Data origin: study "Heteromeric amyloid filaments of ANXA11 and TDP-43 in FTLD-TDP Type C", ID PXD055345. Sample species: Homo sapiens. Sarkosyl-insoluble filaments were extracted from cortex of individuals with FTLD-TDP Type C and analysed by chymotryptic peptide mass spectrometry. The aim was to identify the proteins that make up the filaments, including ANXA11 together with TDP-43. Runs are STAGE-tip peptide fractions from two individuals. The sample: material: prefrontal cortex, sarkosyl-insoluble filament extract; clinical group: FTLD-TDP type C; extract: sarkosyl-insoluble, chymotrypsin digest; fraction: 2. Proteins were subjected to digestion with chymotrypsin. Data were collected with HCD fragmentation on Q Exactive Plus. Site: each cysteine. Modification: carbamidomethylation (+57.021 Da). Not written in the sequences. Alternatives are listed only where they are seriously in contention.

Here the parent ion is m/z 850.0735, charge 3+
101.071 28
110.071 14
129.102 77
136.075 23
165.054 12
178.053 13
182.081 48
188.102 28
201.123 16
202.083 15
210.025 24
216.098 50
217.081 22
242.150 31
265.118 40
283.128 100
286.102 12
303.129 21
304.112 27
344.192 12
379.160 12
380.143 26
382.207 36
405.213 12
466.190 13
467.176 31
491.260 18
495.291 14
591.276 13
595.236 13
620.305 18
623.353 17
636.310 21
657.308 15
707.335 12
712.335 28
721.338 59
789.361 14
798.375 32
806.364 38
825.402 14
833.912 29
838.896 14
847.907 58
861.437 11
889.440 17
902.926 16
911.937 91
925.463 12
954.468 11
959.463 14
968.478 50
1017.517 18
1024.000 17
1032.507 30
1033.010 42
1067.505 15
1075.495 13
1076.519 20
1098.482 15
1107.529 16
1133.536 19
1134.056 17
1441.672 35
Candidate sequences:
* NTKFEGEPATHTQPGVQLQ[Deamidated]SNTY, 70%
* NTKFEGEPATHTQPGVQLQSN[Deamidated]TY, 15%
* NTKFEGEPATHTQPGVQLQSNTY with an M+1 precursor, 15%
From protein: Septin-6 (SEPTIN6, Q14141); Position in protein: 64-86; Species: Homo sapiens
Fragment annotation (top candidate): 101.071 imm Q | 110.071 imm H | 136.075 imm Y | 182.081 y1 | 188.102 a2 | 202.083 internal-SN | 216.098 b2 | 217.081 internal-Q[Deamidated]S | 242.150 internal-QL | 265.118 y2-H2O | 283.128 y2 | 303.129 internal-SNT | 344.192 b3 | 379.160 y3-H2O | 380.143 y3-NH3 | 382.207 internal-QPGV | 405.213 internal-KFE | 466.190 y4-H2O | 467.176 y4-NH3 | 491.260 b4 | 495.291 internal-PGVQL | 595.236 y5-H2O | 620.305 b5 | 636.310 internal-PATHTQ | 657.308 b12^2 | 712.335 b13-H2O^2 | 721.338 b13^2 | 798.375 b15^2 | 806.364 b7 | 838.896 b16-H2O^2 | 847.907 b16^2 | 902.926 b17-H2O^2 | 911.937 b17^2 | 968.478 b18^2 | 1024.000 b19-H2O^2 | 1033.010 b19^2 | 1067.505 b20-H2O^2 | 1075.495 b10 | 1076.519 b20^2 | 1107.529 y10 | 1133.536 b21^2 | 1441.672 b13